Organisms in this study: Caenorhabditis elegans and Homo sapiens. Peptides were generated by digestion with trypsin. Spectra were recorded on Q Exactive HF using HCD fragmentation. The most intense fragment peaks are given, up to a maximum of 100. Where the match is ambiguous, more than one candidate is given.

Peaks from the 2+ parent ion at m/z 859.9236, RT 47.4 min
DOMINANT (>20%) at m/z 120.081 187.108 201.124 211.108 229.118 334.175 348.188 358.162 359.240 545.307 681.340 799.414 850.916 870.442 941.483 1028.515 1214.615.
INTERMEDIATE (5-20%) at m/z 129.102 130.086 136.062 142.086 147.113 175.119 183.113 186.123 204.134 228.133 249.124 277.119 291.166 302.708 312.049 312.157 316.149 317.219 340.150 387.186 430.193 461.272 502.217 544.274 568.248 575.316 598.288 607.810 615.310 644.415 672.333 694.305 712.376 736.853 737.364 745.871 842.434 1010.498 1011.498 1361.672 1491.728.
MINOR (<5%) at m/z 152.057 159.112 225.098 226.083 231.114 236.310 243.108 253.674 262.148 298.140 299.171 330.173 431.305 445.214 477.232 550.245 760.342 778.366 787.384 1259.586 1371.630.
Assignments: immonium F (120.08), y1-H2O (129.10), y1-NH3 (130.09), y1 (147.11), y2-H2O (186.12), y2-NH3 (187.11), a2 (201.12), y2 (204.13), b2-H2O (211.11), internal-SH (225.10), internal-NI (228.13), b2 (229.12), internal-EF-CO (249.12), internal-EF (277.12), y3 (291.17), y4-H2O (330.17), internal-FK(cm) (334.18), b3-H2O (340.15), y4 (348.19), b3 (358.16), y5 (461.27), y6 (575.32), y12 2+ (607.81), y13-H2O 2+ (672.33), y13 2+ (681.34), y7 (712.38), y14-H2O 2+ (736.85), y14 2+ (745.87), b6 (778.37), y8 (799.41), p-H2O 2+ (850.92), y9 (870.44), y10 (941.48), y11-H2O (1010.50), y11-NH3 (1011.50), y11 (1028.52), y12 (1214.62), y13 (1361.67)
What it could be:
1) EVEFK(cm)SAASHNIGSGK (more likely than not)